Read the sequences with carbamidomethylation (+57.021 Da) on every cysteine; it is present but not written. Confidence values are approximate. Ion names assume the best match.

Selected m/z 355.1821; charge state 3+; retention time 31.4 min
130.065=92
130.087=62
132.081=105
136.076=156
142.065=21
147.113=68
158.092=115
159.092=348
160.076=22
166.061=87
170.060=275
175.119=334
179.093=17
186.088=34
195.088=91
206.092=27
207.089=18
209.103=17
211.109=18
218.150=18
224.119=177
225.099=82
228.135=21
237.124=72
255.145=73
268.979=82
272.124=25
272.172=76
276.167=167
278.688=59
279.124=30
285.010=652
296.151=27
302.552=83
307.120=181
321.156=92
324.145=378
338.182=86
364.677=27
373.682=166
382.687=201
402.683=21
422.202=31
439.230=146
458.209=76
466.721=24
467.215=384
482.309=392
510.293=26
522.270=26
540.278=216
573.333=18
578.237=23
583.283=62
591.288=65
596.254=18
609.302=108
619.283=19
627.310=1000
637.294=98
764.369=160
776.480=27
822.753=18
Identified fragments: 175.119 (y1), 338.182 (y2), 439.230 (y3), 540.278 (y4), 627.310 (y5), 764.369 (y6), 382.687 (y6++), 158.092 (y1-NH3), 321.156 (y2-NH3), 422.202 (y3-NH3), 522.270 (y4-H2O), 609.302 (y5-H2O), 373.682 (y6-H2O++), 466.721 (y7-H2O++), 467.215 (y7-NH3++), 207.089 (int. HS-H2O), 225.099 (int. HS), 296.151 (int. WH-CO), 324.145 (int. WH), 136.076 (immonium Y), 159.092 (immonium W)
Top hit: IWHSTTYR (near certain)
Chemical formula: C49H70N14O13; Precursor error: -0.2 ppm; Backbone bonds with an ion: 6 of 7; Residues whose order the peaks leave open: I1-W2

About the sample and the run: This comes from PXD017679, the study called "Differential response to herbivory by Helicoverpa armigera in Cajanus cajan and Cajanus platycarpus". In terms of species, the sample is from Cajanus cajan. The sample: material: leaf. Enzymatic digestion was performed using trypsin. Run on Q Exactive HF.